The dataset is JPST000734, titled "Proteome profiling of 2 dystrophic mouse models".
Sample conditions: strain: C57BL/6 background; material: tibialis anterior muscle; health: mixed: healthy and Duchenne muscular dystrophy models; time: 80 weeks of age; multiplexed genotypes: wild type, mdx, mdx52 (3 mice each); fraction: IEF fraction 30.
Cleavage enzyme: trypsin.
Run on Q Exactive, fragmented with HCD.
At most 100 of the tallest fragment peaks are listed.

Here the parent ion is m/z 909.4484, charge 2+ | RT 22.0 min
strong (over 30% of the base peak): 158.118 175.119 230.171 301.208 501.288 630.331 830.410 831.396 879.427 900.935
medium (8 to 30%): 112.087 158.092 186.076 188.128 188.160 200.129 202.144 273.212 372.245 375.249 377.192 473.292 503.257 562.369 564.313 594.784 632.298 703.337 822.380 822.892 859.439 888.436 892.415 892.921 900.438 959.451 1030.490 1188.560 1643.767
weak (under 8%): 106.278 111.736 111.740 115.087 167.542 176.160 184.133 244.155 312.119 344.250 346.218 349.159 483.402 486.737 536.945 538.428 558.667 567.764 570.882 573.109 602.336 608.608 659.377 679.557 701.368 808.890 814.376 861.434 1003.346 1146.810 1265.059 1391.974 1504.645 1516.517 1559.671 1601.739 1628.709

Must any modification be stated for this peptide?
Yes. Mods: a TMT 6/10/11-plex tag on the N-terminus.

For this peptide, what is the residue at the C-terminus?
Arginine, symbol R.

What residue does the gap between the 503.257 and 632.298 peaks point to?
The distance between the peaks is 129.041, which fits the residue mass of glutamate (E), 129.043.

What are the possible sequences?
1. (tmt)-AAEEAEEAREQAER, 0.99

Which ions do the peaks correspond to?
175.119 is y(1); 503.257 is y(4); 632.298 is y(5); 859.439 is y(7); 1188.560 is y(10); 594.784 is y(10)²⁺; 301.208 is b(1); 372.245 is b(2); 501.288 is b(3); 630.331 is b(4); 701.368 is b(5); 830.410 is b(6); 959.451 is b(7); 1030.490 is b(8); 1643.767 is b(13); 158.092 is y(1)-NH3; 273.212 is a(1); 344.250 is a(2); 473.292 is a(3); 602.336 is a(4); 900.438 is p-H2O²⁺; 900.935 is p-NH3²⁺; 112.087 is R-NH3 immonium; 230.171 is intact tag

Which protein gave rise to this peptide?
Plectin (Plec, Q9QXS1), residues 2234 to 2247.

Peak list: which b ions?
b1, b2, b3, b4, b5, b6, b7, b8 and b13.

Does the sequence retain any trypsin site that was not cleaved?
The enzyme failed to cut after R9, giving a count of 1.